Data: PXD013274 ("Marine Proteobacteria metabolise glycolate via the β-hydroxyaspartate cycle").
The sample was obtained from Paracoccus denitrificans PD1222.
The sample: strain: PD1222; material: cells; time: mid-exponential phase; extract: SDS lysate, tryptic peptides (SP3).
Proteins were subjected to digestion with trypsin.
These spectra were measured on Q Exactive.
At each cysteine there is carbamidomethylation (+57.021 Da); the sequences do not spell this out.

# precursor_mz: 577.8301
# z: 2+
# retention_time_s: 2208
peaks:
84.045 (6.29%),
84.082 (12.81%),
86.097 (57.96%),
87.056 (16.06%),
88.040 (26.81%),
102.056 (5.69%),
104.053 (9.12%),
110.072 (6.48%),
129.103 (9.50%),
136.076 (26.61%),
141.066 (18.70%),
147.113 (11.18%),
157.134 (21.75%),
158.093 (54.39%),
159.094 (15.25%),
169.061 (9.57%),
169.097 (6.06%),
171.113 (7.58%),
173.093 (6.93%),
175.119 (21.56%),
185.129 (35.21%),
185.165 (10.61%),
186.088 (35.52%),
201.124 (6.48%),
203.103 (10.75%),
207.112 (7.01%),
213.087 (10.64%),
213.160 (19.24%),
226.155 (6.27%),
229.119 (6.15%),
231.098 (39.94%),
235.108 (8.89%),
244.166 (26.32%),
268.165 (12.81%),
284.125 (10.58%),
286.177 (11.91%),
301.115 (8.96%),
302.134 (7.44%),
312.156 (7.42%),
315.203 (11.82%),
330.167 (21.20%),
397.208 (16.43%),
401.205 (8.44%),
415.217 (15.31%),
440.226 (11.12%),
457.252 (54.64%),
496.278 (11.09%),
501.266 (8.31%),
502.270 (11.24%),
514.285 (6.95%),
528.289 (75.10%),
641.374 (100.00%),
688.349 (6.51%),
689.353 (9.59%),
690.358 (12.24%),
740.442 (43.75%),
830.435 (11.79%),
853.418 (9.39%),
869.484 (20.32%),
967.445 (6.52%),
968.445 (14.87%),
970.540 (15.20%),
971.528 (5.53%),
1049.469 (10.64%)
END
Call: LATEVIAPANR
Probability: 0.99
Mods: none
Molecular formula: C50H87N15O16
Theoretical neutral mass: 1153.6455 Da
Error: +0.1 ppm
Explained intensity: 73%
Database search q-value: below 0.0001
Taxon: Paracoccus denitrificans
Measured neutral mass: 1153.646 Da
Residues whose order the peaks leave open: L1-A2, P8-N10
Fragment ions: y1 (175.12) | y4 (457.25) | y5 (528.29) | y6 (641.37) | y7 (740.44) | y8 (869.48) | y9 (970.54) | b2 (185.13) | b3 (286.18) | b4 (415.22) | b5 (514.29) | y1-NH3 (158.09) | y4-NH3 (440.23) | b3-H2O (268.17) | b4-H2O (397.21) | b5-H2O (496.28) | a2 (157.13) | internal AP (169.10) | internal AT (173.09) | internal VI-CO (185.17) | internal AN (186.09) | internal EV-CO (201.12) | internal TE-CO (203.10) | internal TE-H2O (213.09) | internal VI (213.16) | internal EV (229.12) | internal TE (231.10) | internal ATE-H2O (284.13) | internal ATE (302.13) | internal TEV-H2O (312.16) | internal TEV (330.17) | internal ATEV (401.21) | imm E-H2O (84.05) | imm L/I (86.10) | imm N (87.06) | imm E (102.06) | y1-NH3 iso1 (159.09)